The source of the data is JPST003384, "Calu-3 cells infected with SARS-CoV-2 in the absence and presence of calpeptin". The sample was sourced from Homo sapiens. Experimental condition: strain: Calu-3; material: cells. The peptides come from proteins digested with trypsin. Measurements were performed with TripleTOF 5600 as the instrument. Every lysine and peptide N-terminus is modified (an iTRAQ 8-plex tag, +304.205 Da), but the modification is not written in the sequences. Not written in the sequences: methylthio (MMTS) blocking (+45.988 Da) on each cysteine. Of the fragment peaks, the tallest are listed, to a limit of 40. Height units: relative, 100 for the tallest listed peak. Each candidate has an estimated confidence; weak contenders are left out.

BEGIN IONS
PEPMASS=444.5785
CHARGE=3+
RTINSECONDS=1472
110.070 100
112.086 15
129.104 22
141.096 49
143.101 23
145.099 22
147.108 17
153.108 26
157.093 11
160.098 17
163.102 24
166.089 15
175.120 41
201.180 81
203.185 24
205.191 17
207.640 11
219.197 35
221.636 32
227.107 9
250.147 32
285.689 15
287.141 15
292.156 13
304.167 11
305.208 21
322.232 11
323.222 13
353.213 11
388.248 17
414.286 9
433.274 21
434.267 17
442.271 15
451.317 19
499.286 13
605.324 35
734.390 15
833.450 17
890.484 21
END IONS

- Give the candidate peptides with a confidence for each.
  HGVESTLER
Est. probability: 0.95

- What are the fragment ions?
  175.12: y1
304.17: y2
605.32: y5
833.45: y7
442.27: b1
221.64: b1++
499.29: b2
250.15: b2++
110.07: imm H
112.09: imm R-NH3

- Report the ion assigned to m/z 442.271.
  Ion b1 is the peak at m/z 442.271: the first residue (H), charge 1+.